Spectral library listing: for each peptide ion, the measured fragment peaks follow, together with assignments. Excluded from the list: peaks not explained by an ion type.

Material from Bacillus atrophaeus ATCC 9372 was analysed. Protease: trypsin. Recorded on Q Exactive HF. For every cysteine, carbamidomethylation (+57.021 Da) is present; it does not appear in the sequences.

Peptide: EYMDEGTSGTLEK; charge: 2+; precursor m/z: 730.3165
(104.053, 47.80) [imm. M]
(129.102, 18.83) [y1-H2O]
(136.076, 25.96) [imm. Y]
(147.112, 19.48) [y1]
(247.075, 24.70) [int. MD]
(265.118, 100.00) [a2]
(275.101, 16.60) [b2-H2O]
(293.112, 33.93) [b2]
(547.306, 16.96) [y5]
(634.337, 28.57) [y6]
(735.376, 19.49) [y7]
(792.409, 76.50) [y8]
(903.439, 18.79) [y9-H2O]
(921.438, 30.59) [y9]
(1036.468, 52.09) [y10]
(1167.512, 34.63) [y11]
How sure: 0.99

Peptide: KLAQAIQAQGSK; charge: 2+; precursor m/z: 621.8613
(129.102, 100.00) [y1-H2O]
(291.166, 27.66) [y3]
(490.260, 15.30) [y5]
(731.398, 13.34) [y7]
(802.439, 26.61) [y8]
(930.491, 19.25) [y9]
(1001.526, 70.30) [y10]
(1114.611, 32.68) [y11]
How sure: 0.99

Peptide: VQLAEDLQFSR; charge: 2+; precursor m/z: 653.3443
(101.071, 3.09) [imm. Q]
(102.055, 1.65) [imm. E]
(120.081, 6.68) [imm. F]
(157.133, 3.56) [int. LA-CO]
(175.118, 9.33) [y1]
(185.128, 4.48) [int. LA]
(200.139, 6.10) [a2]
(201.086, 2.81) [int. AE]
(211.107, 28.10) [b2-NH3]
(214.154, 4.52) [int. QL-CO]
(228.134, 98.54) [b2]
(242.150, 5.13) [int. QL]
(245.126, 1.73) [y2-NH3]
(262.151, 5.19) [y2]
(313.186, 2.04) [int. QLA]
(316.113, 1.88) [int. AED]
(341.218, 17.54) [b3]
(357.173, 1.72) [int. DLQ]
(395.225, 1.64) [b4-NH3]
(409.218, 10.36) [y3]
(429.198, 2.49) [int. LAED]
(520.250, 1.73) [y4-NH3]
(537.278, 10.49) [y4]
(594.802, 11.95) [y10-H2O 2+]
(650.359, 27.88) [y5]
(765.388, 25.44) [y6]
(876.418, 3.56) [y7-H2O]
(894.429, 30.47) [y7]
(947.453, 1.93) [y8-H2O]
(965.466, 68.51) [y8]
(1060.535, 2.06) [y9-H2O]
(1061.526, 3.12) [y9-NH3]
(1078.550, 100.00) [y9]
(1189.581, 8.40) [y10-NH3]
How sure: 0.99